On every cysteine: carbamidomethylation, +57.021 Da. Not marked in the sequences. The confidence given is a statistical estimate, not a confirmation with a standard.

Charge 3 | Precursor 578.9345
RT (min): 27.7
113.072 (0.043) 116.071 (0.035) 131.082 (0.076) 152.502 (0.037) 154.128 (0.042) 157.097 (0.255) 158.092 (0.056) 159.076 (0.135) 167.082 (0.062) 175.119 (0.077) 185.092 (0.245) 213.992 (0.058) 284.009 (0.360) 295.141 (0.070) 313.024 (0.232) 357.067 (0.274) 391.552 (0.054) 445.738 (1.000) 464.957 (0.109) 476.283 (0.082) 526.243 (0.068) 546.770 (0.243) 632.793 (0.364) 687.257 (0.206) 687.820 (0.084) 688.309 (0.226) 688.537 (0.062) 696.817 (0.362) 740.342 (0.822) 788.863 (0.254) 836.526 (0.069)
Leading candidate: ASPSQGDSDERESLTR (prob. 0.99)
Molecular formula: C67H111N23O31
Backbone bonds with an ion: 8 of 15
From protein: Zinc finger E-box-binding homeobox 1 (ZEB1, P37275)
Location: 1015-1030
Observed mass: 1733.782 Da
Peaks accounted for: 175.119 (y1 +R); 476.283 (y4 +SLT); 445.738 (y7(2+) +ERE); 546.770 (y9(2+) +SD); 632.793 (y11(2+) +GD); 696.817 (y12(2+) +Q); 740.342 (y13(2+) +S); 788.863 (y14(2+) +P); 526.243 (y14(3+)); 159.076 (b2 +AS); 158.092 (y1-NH3); 687.820 (y12-H2O(2+)); 688.309 (y12-NH3(2+)); 131.082 (a2); 157.097 (internal SP-CO); 167.082 (internal SP-H2O); 185.092 (internal SP)

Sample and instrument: The sample was sourced from Homo sapiens. Protease used: trypsin. Fragmentation was carried out by HCD.